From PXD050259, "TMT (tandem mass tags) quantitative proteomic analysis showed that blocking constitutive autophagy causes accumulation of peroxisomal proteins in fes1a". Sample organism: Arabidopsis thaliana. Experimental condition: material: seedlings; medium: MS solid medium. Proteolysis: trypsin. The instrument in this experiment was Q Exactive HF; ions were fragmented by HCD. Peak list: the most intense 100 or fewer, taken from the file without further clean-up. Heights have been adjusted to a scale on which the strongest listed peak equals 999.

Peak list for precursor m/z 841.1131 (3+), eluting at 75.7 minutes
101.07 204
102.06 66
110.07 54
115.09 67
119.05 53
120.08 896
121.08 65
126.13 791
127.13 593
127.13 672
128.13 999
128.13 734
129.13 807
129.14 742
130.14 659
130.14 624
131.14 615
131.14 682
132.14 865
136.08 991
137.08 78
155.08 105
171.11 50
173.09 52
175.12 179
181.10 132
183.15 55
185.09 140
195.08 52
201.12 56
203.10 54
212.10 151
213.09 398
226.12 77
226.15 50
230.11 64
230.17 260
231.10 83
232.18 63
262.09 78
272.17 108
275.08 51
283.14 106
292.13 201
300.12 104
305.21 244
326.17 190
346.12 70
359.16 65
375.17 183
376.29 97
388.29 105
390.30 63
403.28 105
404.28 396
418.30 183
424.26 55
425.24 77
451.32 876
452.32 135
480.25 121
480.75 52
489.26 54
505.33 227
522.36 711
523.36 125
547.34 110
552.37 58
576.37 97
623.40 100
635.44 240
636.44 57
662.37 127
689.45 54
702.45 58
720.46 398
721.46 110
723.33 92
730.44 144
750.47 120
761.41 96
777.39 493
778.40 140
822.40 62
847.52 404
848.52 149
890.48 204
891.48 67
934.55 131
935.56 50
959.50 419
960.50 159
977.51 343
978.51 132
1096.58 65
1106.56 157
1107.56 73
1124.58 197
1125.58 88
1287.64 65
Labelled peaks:
- y1 +K(tmtpro), 451.32
- y2 +A, 522.36
- y3 +I, 635.44
- y4 +D, 750.47
- y5 +P, 847.52
- y5^2, 424.26
- y6 +S, 934.55
- b1 +(tmtpro)-L, 418.30
- b2 +E, 547.34
- b3 +D, 662.37
- b4 +D, 777.39
- b5 +L, 890.48
- b6 +S, 977.51
- b7 +F, 1124.58
- b8 +Y, 1287.64
- y2-NH3, 505.33
- b6-H2O, 959.50
- b7-H2O, 1106.56
- a1, 390.30
- a7, 1096.58
- internal TA-H2O, 155.08
- internal TA, 173.09
- internal SP, 185.09
- internal LS, 201.12
- internal QT-H2O, 212.10
- internal PD, 213.09
- internal QT, 230.11
- internal YQ, 292.13
- internal SPD, 300.12
- internal PDI, 326.17
- immonium Q, 101.07
- immonium E, 102.06
- immonium F, 120.08
- immonium Y, 136.08
- tag ion, 305.21
- tag reporter, 126.13
- tag reporter, 127.13
- tag reporter, 127.13
- tag reporter, 128.13
- tag reporter, 128.13
- tag reporter, 129.13
- tag reporter, 129.14
- tag reporter, 130.14
- tag reporter, 130.14
- tag reporter, 131.14
- tag reporter, 131.14
- tag reporter, 132.14
- immonium F 13C, 121.08
- immonium Y 13C, 137.08
- y1 13C, 452.32
- y2 13C, 523.36
- y3 13C, 636.44
- b4 13C, 778.40
- y5 13C, 848.52
- b5 13C, 891.48
- y6 13C, 935.56
- b6-H2O 13C, 960.50
- b6 13C, 978.51
- b7-H2O 13C, 1107.56
- b7 13C, 1125.58
Likeliest peptide: (tmtpro)-LEDDLSFYQTASPDIAK(tmtpro)
How sure: 0.99
Elemental formula: C101[13C]14H179N21[15N]4O37 | Error: -2.8 ppm | Explained intensity: 82% | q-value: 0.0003 | Organism: Arabidopsis thaliana | Residues the ladder does not order: Q9-A11